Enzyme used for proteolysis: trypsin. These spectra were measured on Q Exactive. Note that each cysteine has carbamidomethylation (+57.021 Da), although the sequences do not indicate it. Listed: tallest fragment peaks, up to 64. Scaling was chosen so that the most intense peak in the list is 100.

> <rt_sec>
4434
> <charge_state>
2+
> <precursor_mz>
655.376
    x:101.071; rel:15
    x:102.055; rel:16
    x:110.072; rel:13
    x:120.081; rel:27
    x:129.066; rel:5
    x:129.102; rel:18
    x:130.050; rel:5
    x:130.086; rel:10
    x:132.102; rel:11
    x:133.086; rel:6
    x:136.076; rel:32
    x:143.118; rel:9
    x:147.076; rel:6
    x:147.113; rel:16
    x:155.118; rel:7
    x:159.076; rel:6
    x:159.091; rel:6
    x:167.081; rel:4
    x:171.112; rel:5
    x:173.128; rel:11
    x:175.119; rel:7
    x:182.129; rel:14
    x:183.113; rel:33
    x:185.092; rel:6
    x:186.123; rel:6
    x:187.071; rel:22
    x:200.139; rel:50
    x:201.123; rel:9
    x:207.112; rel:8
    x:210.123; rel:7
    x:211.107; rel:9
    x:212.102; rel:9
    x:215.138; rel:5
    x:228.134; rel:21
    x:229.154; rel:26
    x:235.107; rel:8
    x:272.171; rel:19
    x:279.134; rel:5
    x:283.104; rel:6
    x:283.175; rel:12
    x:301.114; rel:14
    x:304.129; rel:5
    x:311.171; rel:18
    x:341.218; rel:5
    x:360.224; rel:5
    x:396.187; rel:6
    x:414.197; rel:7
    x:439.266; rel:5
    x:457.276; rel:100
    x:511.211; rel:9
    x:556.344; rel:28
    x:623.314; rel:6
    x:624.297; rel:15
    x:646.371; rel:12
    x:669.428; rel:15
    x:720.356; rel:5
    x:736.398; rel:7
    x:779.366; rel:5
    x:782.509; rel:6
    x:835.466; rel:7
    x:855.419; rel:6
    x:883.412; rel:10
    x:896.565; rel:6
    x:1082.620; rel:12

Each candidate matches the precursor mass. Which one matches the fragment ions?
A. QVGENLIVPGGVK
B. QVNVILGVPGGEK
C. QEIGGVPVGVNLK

QVGENLIVPGGVK, listed as A.

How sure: 0.99
Peak labels:
mz,ion
101.071,a1
102.055,immonium E
129.102,y1-H2O
130.086,y1-NH3
147.113,y1
159.076,int(GE-CO)
187.071,int(GE)
200.139,a2
210.123,b2-H2O
211.107,b2-NH3
212.102,int(PGG)
228.134,b2
229.154,y2-NH3
283.104,int(GEN-H2O)
301.114,int(GEN)
311.171,int(VPGG)
341.218,int(NLI)
360.224,y4
396.187,b4-H2O
414.197,b4
457.276,y5
511.211,b5-NH3
556.344,y6
623.314,b6-H2O
624.297,b6-NH3
646.371,parent-H2O(2+)
669.428,y7
736.398,b7-H2O
782.509,y8
835.466,b8-H2O
1082.620,y11